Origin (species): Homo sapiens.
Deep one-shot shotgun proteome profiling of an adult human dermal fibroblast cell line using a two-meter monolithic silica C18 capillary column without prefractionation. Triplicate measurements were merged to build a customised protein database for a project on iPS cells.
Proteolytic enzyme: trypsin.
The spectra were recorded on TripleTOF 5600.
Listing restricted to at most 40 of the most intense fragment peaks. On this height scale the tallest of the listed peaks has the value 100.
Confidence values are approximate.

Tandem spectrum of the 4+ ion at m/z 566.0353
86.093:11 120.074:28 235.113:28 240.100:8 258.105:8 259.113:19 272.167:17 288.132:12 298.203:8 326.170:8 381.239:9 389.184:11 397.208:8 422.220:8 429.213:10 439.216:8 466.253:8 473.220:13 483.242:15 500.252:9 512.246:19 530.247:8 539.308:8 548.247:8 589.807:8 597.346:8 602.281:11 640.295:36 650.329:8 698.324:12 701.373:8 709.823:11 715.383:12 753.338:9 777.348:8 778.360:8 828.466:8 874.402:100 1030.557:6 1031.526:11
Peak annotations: 512.246 is y4+, 640.295 is y5+ +Q, 777.348 is y6+ +H, 389.184 is y6++, 874.402 is y7+ +P, 298.203 is b3+ +LAL, 381.239 is b4-H2O+, 86.093 is imm(L/I)
What it could be:
* LALTEWLQEFGVPHQYSSR: 60%
* something unlisted: 40%
Precursor neutral mass: 2260.112 Da